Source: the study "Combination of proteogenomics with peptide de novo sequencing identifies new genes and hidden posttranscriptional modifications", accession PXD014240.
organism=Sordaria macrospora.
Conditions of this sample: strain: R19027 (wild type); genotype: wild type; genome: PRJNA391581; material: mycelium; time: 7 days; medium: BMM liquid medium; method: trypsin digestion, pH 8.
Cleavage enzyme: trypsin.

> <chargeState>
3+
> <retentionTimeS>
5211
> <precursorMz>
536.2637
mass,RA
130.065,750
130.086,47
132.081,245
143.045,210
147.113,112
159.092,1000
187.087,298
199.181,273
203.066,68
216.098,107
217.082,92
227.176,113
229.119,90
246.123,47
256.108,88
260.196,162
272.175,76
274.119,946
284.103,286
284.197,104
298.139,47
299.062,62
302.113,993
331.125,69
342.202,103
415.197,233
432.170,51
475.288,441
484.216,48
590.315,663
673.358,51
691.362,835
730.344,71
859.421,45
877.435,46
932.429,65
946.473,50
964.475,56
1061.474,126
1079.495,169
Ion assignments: {"147.113": "y1 +K", "260.196": "y2 +L", "475.288": "y4 +SQ", "590.315": "y5 +D", "691.362": "y6 +T", "877.435": "y7 +W", "964.475": "y8 +S", "1079.495": "y9 +D", "302.113": "b2 +DW", "415.197": "b3 +I", "730.344": "b6 +LDS", "130.086": "y1-NH3", "673.358": "y6-H2O", "946.473": "y8-H2O", "284.103": "b2-H2O", "274.119": "a2", "199.181": "internal IL-CO", "203.066": "internal DS", "216.098": "internal SQ", "217.082": "internal TD", "227.176": "internal IL", "229.119": "internal LD", "331.125": "internal DSQ", "342.202": "internal ILD", "432.170": "internal TDSQ", "159.092": "immonium W"}
Possible peptides:
1. DWILDSWTDSQLK - secure, 99%
Formula: C73H107N17O24; Calculated mass: 1605.7675 Da; Explained intensity: 76%; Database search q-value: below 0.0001; Protein match: MSC1 protein (SMACR_07332, A0A8S8ZCX6); Residues: 126-138; Precursor neutral mass: 1605.769 Da